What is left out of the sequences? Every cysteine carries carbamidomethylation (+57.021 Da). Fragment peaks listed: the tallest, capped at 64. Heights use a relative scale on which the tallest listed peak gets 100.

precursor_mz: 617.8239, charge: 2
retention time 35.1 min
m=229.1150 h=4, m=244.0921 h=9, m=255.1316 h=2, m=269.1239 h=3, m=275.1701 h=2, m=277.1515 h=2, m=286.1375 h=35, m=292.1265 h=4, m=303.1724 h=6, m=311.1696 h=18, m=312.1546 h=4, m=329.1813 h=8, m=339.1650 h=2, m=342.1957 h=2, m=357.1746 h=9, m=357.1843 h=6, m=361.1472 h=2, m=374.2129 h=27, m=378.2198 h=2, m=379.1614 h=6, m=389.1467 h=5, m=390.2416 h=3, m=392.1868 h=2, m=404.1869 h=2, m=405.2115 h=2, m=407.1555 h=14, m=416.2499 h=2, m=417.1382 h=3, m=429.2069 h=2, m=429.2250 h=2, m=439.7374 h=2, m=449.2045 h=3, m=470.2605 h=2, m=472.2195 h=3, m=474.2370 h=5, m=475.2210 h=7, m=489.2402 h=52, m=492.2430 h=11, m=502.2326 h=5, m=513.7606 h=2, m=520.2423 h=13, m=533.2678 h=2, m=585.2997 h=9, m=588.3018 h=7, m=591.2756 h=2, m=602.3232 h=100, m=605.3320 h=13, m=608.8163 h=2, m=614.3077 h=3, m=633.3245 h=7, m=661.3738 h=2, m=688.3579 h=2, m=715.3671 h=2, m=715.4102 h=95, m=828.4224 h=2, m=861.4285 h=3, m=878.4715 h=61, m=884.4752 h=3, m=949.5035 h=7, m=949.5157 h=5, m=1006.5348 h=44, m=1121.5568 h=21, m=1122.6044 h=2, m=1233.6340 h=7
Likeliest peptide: LDGAYLLDAQR (prob. 99%)
Molecular formula: C54H87N15O18
Explained intensity: 80%
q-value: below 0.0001
Source protein: FeS assembly protein SufD (sufD, A0A0H3C7S9)
Position in protein: 190-200
Neutral mass: 1233.633 Da
Order not fixed by the main ion series: Q10-R11
Ions assigned:
602.3232 → y5
715.4102 → y6
878.4715 → y7
489.2402 → y4
1006.5348 → y9
286.1375 → b3
374.2129 → y3
1121.5568 → y10
407.1555 → int. DGAY
520.2423 → b5
492.2430 → a5
585.2997 → y5-NH3
244.0921 → int. DGA
357.1746 → b4
329.1813 → a4
633.3245 → b6
357.1843 → y3-NH3
303.1724 → y2
949.5157 → y8
502.2326 → b5-H2O
292.1265 → int. GAY
229.1150 → b2
861.4285 → b8
472.2195 → y4-NH3
439.7374 → y7²⁺
405.2115 → int. GAYL
608.8163 → p-H2O²⁺
339.1650 → b4-H2O
277.1515 → int. YL

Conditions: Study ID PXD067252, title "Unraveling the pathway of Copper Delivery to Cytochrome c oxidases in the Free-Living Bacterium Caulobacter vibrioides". The sample analysed here came from Caulobacter vibrioides NA1000. The sample: strain: NA1000; material: whole cells. Proteins were digested with trypsin. Mass spectrometer used: timsTOF Pro.